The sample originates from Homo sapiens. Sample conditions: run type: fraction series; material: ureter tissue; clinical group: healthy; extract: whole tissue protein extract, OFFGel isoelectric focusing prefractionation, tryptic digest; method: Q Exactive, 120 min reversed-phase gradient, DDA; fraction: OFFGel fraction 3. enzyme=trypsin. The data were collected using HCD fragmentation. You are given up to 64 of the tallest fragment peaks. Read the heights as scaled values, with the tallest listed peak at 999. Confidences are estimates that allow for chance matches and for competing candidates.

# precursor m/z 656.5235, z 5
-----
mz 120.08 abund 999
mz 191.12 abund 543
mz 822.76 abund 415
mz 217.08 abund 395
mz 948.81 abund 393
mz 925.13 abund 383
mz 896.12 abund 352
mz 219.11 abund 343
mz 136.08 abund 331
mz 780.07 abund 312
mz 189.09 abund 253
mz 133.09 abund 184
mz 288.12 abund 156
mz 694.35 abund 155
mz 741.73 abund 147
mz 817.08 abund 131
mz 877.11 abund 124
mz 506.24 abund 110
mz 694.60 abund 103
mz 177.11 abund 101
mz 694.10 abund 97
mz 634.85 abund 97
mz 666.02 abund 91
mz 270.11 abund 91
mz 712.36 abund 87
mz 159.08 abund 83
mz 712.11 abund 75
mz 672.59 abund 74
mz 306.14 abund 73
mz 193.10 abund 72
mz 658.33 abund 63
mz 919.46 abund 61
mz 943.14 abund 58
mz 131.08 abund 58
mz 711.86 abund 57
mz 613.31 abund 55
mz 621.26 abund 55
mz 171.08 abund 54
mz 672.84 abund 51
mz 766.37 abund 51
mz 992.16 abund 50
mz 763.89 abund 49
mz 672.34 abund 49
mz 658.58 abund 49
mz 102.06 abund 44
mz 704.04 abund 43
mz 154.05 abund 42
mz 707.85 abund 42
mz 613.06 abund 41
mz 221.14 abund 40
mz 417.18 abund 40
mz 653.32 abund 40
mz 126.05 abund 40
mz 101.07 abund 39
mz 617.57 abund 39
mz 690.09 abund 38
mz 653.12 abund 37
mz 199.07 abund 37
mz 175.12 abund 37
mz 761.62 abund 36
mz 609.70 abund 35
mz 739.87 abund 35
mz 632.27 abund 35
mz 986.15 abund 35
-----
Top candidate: FASEASGYQDNIARLEEEIRHLKDEMAR (firm, 99%)
Calculated mass: 3277.5786 Da; Protein: Desmin (DES, P17661); Residues: 356-383; Species: Homo sapiens; Neutral mass: 3277.581 Da
Interpreted peaks:
-----
mz 120.08 abund 999 = Imm-F
mz 191.12 abund 543 = a_2
mz 822.76 abund 415 = y_20^3+
mz 217.08 abund 395 = int(SE)
mz 948.81 abund 393 = y_24^3+
mz 925.13 abund 383 = unassigned
mz 896.12 abund 352 = y_22^3+
mz 219.11 abund 343 = b_2
mz 136.08 abund 331 = Imm-Y
mz 780.07 abund 312 = y_19^3+
mz 189.09 abund 253 = int(SE-28)
mz 133.09 abund 184 = unassigned
mz 288.12 abund 156 = int(ASE)
mz 694.35 abund 155 = unassigned
mz 741.73 abund 147 = y_18^3+
mz 817.08 abund 131 = unassigned
mz 877.11 abund 124 = y_21^3+
mz 506.24 abund 110 = y_4
mz 694.60 abund 103 = unassigned
mz 177.11 abund 101 = unassigned
mz 694.10 abund 97 = unassigned
mz 634.85 abund 97 = y_10^2+
mz 666.02 abund 91 = y_16^3+
mz 270.11 abund 91 = int(ASE-18)
mz 712.36 abund 87 = unassigned
mz 159.08 abund 83 = int(AS)
mz 712.11 abund 75 = unassigned
mz 672.59 abund 74 = unassigned
mz 306.14 abund 73 = b_3
mz 193.10 abund 72 = unassigned
mz 658.33 abund 63 = unassigned
mz 919.46 abund 61 = unassigned
mz 943.14 abund 58 = unassigned
mz 131.08 abund 58 = int(AS-28)
mz 711.86 abund 57 = unassigned
mz 613.31 abund 55 = unassigned
mz 621.26 abund 55 = y_5
mz 171.08 abund 54 = unassigned
mz 672.84 abund 51 = unassigned
mz 766.37 abund 51 = unassigned
mz 992.16 abund 50 = unassigned
mz 763.89 abund 49 = y_12^2+
mz 672.34 abund 49 = unassigned
mz 658.58 abund 49 = unassigned
mz 102.06 abund 44 = Imm-E
mz 704.04 abund 43 = unassigned
mz 154.05 abund 42 = unassigned
mz 707.85 abund 42 = unassigned
mz 613.06 abund 41 = unassigned
mz 221.14 abund 40 = unassigned
mz 417.18 abund 40 = b_4-18
mz 653.32 abund 40 = precursor-17^5+ M+1
mz 126.05 abund 40 = unassigned
mz 101.07 abund 39 = Imm-Q
mz 617.57 abund 39 = unassigned
mz 690.09 abund 38 = unassigned
mz 653.12 abund 37 = precursor-17^5+
mz 199.07 abund 37 = int(SE-18)
mz 175.12 abund 37 = y_1
mz 761.62 abund 36 = unassigned
mz 609.70 abund 35 = unassigned
mz 739.87 abund 35 = unassigned
mz 632.27 abund 35 = b_7-18
mz 986.15 abund 35 = unassigned
-----